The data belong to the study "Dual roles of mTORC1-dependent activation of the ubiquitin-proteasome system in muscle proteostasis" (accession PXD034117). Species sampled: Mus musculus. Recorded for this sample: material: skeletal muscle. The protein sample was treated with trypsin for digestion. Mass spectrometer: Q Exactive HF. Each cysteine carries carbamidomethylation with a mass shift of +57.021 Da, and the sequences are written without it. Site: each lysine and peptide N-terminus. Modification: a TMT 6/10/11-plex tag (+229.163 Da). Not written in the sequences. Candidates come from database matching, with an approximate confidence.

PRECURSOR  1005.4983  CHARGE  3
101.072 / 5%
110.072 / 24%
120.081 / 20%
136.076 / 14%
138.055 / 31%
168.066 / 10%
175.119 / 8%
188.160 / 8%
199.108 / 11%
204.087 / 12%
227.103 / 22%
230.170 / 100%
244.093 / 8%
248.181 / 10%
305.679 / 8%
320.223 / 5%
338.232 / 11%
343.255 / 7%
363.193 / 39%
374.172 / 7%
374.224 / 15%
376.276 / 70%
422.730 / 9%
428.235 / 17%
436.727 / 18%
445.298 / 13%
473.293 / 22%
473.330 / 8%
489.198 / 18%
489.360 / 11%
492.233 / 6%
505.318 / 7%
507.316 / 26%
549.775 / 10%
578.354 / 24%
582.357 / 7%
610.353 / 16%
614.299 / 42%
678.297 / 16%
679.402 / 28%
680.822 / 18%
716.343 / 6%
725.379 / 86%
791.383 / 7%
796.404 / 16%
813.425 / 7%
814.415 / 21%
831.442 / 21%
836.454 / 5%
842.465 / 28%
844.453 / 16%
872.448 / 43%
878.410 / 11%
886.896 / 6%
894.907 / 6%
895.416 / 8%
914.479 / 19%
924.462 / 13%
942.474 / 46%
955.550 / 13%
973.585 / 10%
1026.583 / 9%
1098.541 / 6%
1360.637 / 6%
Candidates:
- GSVHDFPEFDANQDAEALYTAMK | 0.99
Modified residues: only the fixed ones | Chemical formula: C128[13C]8H202N30[15N]2O43S | Theoretical neutral mass: 3013.4533 Da | Mass error: +6.5 ppm | Share of listed intensity explained: 69% | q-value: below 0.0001 | Precursor neutral mass: 3013.473 Da | Stretches of unproven order: G1-S2, P7-E8, F9-D10, N12-D14, A15-E16
Ions assigned:
101.072 / 5% = immonium Q
110.072 / 24% = immonium H
120.081 / 20% = immonium F
136.076 / 14% = immonium Y
138.055 / 31% = ?
168.066 / 10% = ?
175.119 / 8% = ?
188.160 / 8% = ?
199.108 / 11% = int(PE-CO)
204.087 / 12% = ?
227.103 / 22% = int(PE)
230.170 / 100% = whole tag
244.093 / 8% = int(QD)
248.181 / 10% = ?
305.679 / 8% = b4 2+
320.223 / 5% = ?
338.232 / 11% = ?
343.255 / 7% = ?
363.193 / 39% = b5 2+
374.172 / 7% = int(FPE)
374.224 / 15% = b2
376.276 / 70% = y1
422.730 / 9% = ?
428.235 / 17% = ?
436.727 / 18% = b6 2+
445.298 / 13% = a3
473.293 / 22% = b3
473.330 / 8% = ?
489.198 / 18% = int(DFPE)
489.360 / 11% = ?
492.233 / 6% = ?
505.318 / 7% = ?
507.316 / 26% = y2
549.775 / 10% = b8 2+
578.354 / 24% = y3
582.357 / 7% = a4
610.353 / 16% = b4
614.299 / 42% = b9-H2O 2+
678.297 / 16% = ?
679.402 / 28% = y4
680.822 / 18% = b10 2+
716.343 / 6% = b11 2+
725.379 / 86% = b5
791.383 / 7% = ?
796.404 / 16% = ?
813.425 / 7% = ?
814.415 / 21% = ?
831.442 / 21% = ?
836.454 / 5% = ?
842.465 / 28% = y5
844.453 / 16% = a6
872.448 / 43% = b6
878.410 / 11% = ?
886.896 / 6% = ?
894.907 / 6% = b14 2+
895.416 / 8% = b14 2+ M+1
914.479 / 19% = ?
924.462 / 13% = ?
942.474 / 46% = ?
955.550 / 13% = y6
973.585 / 10% = ?
1026.583 / 9% = y7
1098.541 / 6% = b8
1360.637 / 6% = b10